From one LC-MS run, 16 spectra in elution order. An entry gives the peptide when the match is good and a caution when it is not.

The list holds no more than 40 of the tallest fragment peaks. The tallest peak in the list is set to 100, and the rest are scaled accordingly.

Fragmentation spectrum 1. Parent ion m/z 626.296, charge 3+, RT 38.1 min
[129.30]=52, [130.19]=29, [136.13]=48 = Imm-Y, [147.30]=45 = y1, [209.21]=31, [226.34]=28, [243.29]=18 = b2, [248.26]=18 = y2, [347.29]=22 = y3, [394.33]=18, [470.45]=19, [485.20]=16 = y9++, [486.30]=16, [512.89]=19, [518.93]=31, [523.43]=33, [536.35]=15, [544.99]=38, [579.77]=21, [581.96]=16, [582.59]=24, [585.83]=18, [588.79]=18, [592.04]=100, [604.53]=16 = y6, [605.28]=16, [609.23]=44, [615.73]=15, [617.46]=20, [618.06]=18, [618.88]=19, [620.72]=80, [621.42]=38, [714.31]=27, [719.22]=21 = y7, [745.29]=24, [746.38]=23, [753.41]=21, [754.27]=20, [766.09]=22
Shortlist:
- NKEDQYEHLDAADVTK selected as M+1 (confidence 0.65)
- NKEDQ[Deamidated]YEHLDAADVTK (confidence 0.20)

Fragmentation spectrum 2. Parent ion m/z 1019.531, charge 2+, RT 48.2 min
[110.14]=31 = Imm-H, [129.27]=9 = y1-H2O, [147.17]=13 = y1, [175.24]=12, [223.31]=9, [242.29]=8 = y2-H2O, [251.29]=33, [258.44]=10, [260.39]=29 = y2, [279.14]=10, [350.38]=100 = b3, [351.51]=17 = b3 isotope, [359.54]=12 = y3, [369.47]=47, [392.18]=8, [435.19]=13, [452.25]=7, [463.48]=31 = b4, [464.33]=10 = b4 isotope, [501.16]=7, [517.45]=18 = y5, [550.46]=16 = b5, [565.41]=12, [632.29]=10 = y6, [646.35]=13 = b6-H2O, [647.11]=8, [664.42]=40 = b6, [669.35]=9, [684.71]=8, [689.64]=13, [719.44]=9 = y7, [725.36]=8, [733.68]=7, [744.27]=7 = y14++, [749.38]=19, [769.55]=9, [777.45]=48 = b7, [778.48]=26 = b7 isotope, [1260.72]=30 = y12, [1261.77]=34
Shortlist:
- VIHLSNLPHSGYSDSAVLK selected as M+1 (confidence 0.50)
- VIHLSN[Deamidated]LPHSGYSDSAVLK (confidence 0.05)

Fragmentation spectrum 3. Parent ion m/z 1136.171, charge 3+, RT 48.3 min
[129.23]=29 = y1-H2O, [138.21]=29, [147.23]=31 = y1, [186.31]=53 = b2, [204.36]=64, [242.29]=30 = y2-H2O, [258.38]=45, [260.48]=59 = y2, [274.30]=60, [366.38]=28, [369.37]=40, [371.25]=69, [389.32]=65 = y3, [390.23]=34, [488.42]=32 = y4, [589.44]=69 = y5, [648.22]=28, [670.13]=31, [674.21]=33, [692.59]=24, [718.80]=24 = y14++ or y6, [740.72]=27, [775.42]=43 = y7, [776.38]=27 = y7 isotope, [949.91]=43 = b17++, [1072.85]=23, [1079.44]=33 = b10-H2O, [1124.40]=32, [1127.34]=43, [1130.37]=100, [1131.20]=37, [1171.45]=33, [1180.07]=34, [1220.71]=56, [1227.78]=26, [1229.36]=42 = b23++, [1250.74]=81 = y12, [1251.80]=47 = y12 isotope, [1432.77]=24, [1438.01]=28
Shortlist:
- GQDNQDSSHQESSLQQEAGEDSVSSGETVELK selected as M+1 (confidence 0.65)
- GQDNQDSSHQ[Deamidated]ESSLQQEAGEDSVSSGETVELK (confidence 0.05)

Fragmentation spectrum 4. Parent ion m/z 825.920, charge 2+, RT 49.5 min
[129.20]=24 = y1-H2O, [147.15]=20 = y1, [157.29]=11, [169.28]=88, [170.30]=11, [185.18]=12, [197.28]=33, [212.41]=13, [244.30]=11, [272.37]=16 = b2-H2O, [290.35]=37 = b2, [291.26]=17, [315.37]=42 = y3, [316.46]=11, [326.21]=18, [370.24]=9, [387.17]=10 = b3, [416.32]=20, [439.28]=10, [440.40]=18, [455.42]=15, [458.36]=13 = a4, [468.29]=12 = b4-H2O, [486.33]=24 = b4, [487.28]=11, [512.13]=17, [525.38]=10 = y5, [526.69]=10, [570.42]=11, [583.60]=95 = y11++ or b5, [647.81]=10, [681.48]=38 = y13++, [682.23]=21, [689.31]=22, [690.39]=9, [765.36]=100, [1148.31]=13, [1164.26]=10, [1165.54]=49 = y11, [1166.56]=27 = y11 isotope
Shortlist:
- EC[Carbamidomethyl]PVPNVQN[Deamidated]SPIPAK (confidence 0.30)
- EC[Carbamidomethyl]PVPNVQ[Deamidated]NSPIPAK (confidence 0.30)
- EC[Carbamidomethyl]PVPN[Deamidated]VQNSPIPAK (confidence 0.25)

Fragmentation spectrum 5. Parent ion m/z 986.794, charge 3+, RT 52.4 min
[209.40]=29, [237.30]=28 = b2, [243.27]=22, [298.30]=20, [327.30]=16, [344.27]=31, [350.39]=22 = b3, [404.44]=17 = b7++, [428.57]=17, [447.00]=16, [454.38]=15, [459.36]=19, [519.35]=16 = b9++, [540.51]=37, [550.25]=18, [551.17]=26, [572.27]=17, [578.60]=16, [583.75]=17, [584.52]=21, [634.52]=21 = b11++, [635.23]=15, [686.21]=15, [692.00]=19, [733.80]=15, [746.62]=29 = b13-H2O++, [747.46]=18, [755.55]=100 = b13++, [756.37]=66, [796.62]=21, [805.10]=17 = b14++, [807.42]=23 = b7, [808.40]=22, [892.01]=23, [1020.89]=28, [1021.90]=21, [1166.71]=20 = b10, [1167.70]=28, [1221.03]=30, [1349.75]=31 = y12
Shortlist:
- HVIAEQEVMETNQVESIEPSENETSK selected as M+1 (confidence 0.75)
- HVIAEQEVMETN[Deamidated]QVESIEPSENETSK (confidence 0.05)

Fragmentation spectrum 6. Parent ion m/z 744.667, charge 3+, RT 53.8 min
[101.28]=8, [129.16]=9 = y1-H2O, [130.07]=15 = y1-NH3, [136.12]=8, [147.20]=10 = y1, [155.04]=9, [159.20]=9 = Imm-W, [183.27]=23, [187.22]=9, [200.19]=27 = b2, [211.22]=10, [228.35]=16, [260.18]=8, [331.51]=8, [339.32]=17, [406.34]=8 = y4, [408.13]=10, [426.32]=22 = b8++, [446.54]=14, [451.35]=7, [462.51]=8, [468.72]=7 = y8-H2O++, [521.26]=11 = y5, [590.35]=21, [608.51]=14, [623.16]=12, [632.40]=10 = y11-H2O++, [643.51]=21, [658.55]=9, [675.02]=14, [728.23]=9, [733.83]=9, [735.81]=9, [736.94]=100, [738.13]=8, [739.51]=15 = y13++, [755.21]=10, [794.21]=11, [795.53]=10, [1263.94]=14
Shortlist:
- AQQMHTGPVLDVC[Carbamidomethyl]WSDDGSK selected as M+1 (confidence 0.55)
- AQQ[Deamidated]MHTGPVLDVC[Carbamidomethyl]WSDDGSK (confidence 0.30)

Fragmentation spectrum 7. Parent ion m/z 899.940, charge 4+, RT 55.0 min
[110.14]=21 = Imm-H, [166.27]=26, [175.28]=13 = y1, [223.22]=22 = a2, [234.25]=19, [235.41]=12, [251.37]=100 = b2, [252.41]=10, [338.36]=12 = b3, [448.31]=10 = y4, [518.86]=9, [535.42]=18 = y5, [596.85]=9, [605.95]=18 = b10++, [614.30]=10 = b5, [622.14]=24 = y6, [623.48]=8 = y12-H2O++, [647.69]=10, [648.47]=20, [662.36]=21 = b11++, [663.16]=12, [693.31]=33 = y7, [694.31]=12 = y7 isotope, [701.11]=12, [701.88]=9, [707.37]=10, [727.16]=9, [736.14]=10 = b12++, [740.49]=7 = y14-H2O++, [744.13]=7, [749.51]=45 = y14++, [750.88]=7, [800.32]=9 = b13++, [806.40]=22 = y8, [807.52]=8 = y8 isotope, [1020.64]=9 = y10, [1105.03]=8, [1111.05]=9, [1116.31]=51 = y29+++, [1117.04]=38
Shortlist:
- LHSFESHKDEIFQVQWSPHNETILASSGTDR selected as M+1 (confidence 0.85)
Chemical formula: C158H235N45O52

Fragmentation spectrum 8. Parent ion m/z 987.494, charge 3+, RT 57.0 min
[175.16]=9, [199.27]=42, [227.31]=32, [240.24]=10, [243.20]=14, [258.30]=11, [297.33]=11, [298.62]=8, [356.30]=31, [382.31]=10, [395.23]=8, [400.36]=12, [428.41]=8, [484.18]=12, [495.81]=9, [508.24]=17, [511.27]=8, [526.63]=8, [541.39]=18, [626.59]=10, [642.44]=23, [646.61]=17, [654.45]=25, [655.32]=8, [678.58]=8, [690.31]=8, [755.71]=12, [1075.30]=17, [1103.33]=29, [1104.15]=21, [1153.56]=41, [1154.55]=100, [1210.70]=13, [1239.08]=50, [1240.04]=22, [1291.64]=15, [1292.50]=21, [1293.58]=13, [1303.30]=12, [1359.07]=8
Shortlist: not identified

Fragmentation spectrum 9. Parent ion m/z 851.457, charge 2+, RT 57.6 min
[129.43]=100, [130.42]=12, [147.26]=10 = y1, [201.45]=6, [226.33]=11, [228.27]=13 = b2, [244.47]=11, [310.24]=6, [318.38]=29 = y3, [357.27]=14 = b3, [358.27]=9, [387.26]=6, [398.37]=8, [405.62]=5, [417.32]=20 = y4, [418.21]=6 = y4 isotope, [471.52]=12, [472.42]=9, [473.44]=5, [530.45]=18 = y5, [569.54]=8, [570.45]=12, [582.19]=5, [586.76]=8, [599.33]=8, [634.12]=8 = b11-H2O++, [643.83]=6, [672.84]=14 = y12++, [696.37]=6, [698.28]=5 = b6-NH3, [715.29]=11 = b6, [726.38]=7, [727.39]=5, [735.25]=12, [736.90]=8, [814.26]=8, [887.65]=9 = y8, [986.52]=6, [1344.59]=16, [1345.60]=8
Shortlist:
- VKEDENVPFLLVGNK selected as M+1 (confidence 0.60)
- VKEDEN[Deamidated]VPFLLVGNK (confidence 0.25)

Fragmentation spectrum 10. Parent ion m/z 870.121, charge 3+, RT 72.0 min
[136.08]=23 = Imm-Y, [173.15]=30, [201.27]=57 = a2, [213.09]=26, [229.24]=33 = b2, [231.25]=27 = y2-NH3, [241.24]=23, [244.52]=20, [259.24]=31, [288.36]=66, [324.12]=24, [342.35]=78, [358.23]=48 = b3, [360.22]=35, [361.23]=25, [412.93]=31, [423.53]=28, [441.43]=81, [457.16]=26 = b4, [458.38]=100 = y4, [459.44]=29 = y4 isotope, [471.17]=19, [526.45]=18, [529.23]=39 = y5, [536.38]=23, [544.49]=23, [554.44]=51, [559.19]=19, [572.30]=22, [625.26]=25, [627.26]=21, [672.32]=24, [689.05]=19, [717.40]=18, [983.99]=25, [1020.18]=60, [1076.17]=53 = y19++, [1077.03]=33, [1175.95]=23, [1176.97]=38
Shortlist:
- DIEVLEGKPIYVDC[Carbamidomethyl]YGNLAPLTK selected as M+1 (confidence 0.80)
- DIEVLEGKPIYVDC[Carbamidomethyl]YGN[Deamidated]LAPLTK (confidence 0.10)

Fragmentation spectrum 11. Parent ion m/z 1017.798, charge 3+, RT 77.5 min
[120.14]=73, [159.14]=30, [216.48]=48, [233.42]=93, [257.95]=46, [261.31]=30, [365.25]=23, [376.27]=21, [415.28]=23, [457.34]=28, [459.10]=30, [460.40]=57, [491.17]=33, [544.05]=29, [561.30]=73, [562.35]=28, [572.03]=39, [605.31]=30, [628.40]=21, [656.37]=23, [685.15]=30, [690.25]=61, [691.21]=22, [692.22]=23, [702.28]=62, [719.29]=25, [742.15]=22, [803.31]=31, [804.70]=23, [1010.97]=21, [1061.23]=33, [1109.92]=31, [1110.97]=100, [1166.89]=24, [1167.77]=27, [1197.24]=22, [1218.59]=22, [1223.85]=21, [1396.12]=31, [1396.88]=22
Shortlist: unknown

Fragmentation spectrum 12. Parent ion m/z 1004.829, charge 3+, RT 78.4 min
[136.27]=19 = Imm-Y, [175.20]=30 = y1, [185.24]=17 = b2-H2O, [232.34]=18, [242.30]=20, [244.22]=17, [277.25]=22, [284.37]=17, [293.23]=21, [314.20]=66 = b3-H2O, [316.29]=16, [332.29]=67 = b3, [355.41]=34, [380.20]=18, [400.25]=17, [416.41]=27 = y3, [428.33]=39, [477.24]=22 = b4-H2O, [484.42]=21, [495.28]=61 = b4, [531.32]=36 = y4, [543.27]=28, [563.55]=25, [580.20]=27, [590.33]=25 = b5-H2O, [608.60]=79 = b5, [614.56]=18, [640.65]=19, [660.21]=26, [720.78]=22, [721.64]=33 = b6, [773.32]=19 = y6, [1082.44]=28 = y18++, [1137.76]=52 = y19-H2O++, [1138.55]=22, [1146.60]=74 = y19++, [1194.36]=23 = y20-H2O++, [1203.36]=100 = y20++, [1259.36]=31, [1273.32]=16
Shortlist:
- DSEYLLQEN[Deamidated]EPNLSLDQHLLEDLQR (confidence 0.25)
- DSEYLLQENEPNLSLDQHLLEDLQR selected as M+1 (confidence 0.20)
- DSEYLLQENEPN[Deamidated]LSLDQHLLEDLQR (confidence 0.20)
- DSEYLLQENEPNLSLDQ[Deamidated]HLLEDLQR (confidence 0.15)

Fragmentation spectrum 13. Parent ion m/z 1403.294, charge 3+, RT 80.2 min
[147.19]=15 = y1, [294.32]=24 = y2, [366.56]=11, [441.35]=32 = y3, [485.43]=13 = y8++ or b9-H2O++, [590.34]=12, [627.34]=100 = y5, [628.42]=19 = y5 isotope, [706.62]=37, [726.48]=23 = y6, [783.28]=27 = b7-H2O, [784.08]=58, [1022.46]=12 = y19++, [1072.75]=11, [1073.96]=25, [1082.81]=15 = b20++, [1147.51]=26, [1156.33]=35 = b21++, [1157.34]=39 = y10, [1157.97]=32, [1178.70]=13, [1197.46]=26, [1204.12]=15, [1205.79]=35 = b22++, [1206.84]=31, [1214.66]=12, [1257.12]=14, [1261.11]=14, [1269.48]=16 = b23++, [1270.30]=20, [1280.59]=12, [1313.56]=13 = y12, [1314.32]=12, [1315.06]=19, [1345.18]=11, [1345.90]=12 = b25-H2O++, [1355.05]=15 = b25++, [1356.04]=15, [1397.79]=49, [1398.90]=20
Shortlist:
- DYGPRPDADSESDNSDNNTIFVQGLGEGVSTDQVGEFFK selected as M+1 (confidence 0.40)
- DYGPRPDADSESDNSDNN[Deamidated]TIFVQGLGEGVSTDQVGEFFK (confidence 0.15)
- DYGPRPDADSESDNSDN[Deamidated]NTIFVQGLGEGVSTDQVGEFFK (confidence 0.15)
- DYGPRPDADSESDN[Deamidated]SDNNTIFVQGLGEGVSTDQVGEFFK (confidence 0.10)

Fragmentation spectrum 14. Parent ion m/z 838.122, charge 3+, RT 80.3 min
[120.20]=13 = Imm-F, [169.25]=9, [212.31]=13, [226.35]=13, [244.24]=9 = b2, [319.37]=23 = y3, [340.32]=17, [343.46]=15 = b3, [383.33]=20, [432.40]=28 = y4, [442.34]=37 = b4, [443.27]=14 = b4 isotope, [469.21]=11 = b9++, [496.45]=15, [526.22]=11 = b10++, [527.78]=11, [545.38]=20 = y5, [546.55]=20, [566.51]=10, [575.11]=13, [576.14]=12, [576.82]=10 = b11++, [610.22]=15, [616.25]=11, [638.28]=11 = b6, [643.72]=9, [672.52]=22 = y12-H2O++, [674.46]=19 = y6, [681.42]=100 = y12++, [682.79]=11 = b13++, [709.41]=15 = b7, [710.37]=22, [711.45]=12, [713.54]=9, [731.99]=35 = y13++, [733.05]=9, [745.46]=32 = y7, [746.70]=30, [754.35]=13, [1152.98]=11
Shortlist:
- DKVVPVADIITPN[Deamidated]QFEAELLSGR (confidence 0.55)
- DKVVPVADIITPNQFEAELLSGR selected as M+1 (confidence 0.30)
- DKVVPVADIITPNQ[Deamidated]FEAELLSGR (confidence 0.10)

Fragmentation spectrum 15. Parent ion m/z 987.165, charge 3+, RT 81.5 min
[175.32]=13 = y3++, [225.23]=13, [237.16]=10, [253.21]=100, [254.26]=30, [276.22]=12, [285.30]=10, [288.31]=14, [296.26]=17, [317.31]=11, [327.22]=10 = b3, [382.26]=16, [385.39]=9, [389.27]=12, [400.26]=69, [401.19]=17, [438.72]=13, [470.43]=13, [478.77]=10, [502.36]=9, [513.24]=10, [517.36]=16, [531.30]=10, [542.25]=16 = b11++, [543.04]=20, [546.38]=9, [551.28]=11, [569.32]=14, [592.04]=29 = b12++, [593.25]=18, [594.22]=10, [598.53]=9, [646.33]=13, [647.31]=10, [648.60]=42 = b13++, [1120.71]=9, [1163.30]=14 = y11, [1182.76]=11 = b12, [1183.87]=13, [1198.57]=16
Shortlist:
- LGRPSLSSEVGVIIC[Carbamidomethyl]DISN[Deamidated]PASLDEMAK (confidence 0.45)
- LGRPSLSSEVGVIIC[Carbamidomethyl]DISNPASLDEMAK selected as M+1 (confidence 0.05)

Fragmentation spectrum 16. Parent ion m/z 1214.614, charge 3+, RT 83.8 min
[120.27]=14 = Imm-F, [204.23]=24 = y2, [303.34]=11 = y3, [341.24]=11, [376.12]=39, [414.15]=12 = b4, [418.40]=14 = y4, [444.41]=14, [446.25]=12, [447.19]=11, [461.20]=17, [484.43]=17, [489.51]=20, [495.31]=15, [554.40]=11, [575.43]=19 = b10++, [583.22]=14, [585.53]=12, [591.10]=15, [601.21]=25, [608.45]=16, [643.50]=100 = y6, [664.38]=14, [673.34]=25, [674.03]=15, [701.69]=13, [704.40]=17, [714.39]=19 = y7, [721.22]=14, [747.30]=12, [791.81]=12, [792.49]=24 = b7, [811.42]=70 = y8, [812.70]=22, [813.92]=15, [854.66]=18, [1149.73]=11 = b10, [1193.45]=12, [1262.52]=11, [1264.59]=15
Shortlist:
- KLGDNTYPFLLTFPDYLPC[Carbamidomethyl]SVM[Oxidation]LQPAPQDVGK selected as M+1 (confidence 0.90)
Chemical formula: C167H254N38O49S2

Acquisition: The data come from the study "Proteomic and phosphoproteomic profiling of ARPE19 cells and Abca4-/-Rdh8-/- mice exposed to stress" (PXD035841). The study's record names Homo sapiens and Mus musculus. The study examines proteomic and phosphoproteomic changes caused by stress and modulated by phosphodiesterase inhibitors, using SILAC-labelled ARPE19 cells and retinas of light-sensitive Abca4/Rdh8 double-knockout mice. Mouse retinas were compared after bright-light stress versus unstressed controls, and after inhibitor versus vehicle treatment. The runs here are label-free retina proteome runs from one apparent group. Sample details: genotype: Abca4-/-Rdh8-/- double knockout; material: retina. The proteins had been digested by trypsin. The mass spectrometer used was Orbitrap Fusion Lumos, with HCD as the fragmentation method. Fragment m/z values are accurate only to about 0.5.